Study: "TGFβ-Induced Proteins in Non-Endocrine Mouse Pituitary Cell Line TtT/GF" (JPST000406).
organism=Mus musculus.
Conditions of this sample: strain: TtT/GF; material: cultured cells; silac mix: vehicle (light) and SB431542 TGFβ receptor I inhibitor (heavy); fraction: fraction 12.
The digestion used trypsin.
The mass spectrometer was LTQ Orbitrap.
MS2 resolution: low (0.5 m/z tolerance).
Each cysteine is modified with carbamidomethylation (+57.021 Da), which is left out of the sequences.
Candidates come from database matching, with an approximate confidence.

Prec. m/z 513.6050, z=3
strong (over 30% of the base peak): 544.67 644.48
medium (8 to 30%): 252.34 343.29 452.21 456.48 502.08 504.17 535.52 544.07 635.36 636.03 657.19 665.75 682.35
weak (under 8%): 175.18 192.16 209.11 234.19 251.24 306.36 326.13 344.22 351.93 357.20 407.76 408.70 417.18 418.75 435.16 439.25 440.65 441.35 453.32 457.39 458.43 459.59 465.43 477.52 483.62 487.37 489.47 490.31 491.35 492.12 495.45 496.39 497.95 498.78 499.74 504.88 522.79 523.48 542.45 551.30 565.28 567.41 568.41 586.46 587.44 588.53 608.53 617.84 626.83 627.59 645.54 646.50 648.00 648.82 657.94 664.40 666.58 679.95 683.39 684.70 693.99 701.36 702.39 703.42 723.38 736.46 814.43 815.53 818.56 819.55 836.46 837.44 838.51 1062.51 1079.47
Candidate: AHQDIHTQLQDVK(+6.02) (confident, 99%)
Modified residues: a heavy SILAC label on K13
Theoretical neutral mass: 1537.7944 Da
Error: -0.8 ppm
Explained intensity: 51%
Bonds covered: 6 of 12
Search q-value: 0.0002
Protein's organism: Mus musculus
Measured neutral mass: 1537.793 Da
Order taken from the database: A1-H2, Q3-D4, I5-H6, T7-L9, Q10-D11
Fragment ions:
b11^2+: 644.48
y9^2+: 544.67
b4: 452.21
y9-H2O^2+: 535.52
b11-H2O^2+: 635.36
y2: 252.34
y11-H2O^2+: 657.19
y11^2+: 665.75
b2: 209.11
y4: 495.45
b6: 702.39
y7: 837.44
b12^2+: 693.99
b4 M+1: 453.32
b9^2+: 522.79
y4 M+1: 496.39
b6 M+1: 703.42
y7 M+1: 838.51